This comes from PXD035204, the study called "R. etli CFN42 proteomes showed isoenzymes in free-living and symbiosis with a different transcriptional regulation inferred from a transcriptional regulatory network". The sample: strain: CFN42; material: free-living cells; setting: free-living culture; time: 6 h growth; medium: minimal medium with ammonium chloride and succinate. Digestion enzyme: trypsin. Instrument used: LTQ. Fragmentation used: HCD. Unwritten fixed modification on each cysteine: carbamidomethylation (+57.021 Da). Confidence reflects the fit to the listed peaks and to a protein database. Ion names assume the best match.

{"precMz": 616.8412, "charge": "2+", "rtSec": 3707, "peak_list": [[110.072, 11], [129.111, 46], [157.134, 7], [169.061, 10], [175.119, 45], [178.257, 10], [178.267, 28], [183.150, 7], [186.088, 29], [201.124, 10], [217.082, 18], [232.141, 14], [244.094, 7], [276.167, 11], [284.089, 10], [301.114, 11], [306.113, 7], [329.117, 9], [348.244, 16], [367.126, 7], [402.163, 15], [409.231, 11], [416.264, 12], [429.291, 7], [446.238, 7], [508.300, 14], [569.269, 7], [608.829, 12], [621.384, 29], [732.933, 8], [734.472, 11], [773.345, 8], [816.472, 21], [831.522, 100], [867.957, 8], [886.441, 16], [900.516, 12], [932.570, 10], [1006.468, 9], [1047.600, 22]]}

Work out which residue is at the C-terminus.
H, histidine.

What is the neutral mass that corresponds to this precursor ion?
With 1.00728 as the proton mass, (m/z − 1.00728) × 2 = 1231.668 Da.

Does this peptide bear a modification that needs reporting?
None.

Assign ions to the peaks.
y3 +RPH 409.231
y4 +V 508.300
y5 +L 621.384
y6 +I 734.472
y7 +P 831.522
y7++ 416.264
y8 +T 932.570
y9 +D 1047.600
b2 +GQ 186.088
b3 +D 301.114
b4 +T 402.163
b2-NH3 169.061
b3-NH3 284.089
int. DT 217.082
int. QD 244.094
imm. H 110.072

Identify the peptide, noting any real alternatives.
- GQDTPILVRPH	high

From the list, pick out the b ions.
b2, b3 and b4.

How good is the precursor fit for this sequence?
A theoretical m/z of 616.8409 puts the error at +0.4 ppm.

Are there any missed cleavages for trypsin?
None were missed.